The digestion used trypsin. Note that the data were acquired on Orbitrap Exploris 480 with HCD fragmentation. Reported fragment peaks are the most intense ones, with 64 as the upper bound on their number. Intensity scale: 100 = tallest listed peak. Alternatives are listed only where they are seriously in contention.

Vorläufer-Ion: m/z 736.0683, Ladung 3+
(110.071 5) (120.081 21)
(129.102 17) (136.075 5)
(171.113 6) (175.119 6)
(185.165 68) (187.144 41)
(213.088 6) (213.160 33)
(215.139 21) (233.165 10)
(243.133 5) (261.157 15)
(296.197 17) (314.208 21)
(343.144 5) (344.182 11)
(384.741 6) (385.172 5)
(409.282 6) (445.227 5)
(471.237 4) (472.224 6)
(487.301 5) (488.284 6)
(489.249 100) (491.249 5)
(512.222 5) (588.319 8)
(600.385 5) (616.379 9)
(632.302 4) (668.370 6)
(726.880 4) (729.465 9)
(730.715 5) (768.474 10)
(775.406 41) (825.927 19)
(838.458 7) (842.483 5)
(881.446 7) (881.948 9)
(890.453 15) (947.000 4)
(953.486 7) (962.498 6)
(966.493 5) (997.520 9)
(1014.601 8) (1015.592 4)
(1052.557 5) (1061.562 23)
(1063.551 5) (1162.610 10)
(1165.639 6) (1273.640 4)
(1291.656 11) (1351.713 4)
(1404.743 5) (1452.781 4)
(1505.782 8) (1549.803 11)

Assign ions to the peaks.
imm. H at 110.071; y1-H2O at 129.102; a2 at 185.165; internal IT-CO at 187.144; b2 at 213.160; internal IT at 215.139; internal IE at 243.133; y2 at 261.157; b3-H2O at 296.197; b3 at 314.208; internal PMN at 343.144; internal TIE at 344.182; internal PTGE at 385.172; b4-H2O at 409.282; internal TIET at 445.227; y4-H2O at 471.237; y4-NH3 at 472.224; y4 at 489.249; y5 at 588.319; y13²⁺ at 726.880; y14²⁺ at 775.406; y15²⁺ at 825.927; y7 at 838.458; y16-H2O²⁺ at 881.446; y16-NH3²⁺ at 881.948; y16²⁺ at 890.453; y17²⁺ at 947.000; y8 at 953.486; y18²⁺ at 997.520; y9 at 1052.557; y10 at 1165.639; y12 at 1351.713; b14 at 1505.782; y14 at 1549.803

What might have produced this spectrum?
VITIETPTGELVDHLVPMNK 0.99
Probably co-isolated: KFEDSSTGNGAVDAVIKAIER, charge 3, m/z 736.39; its peaks: y1 at 175.119; y4 at 488.284; y5 at 616.379; y6 at 729.465; y9 at 1014.601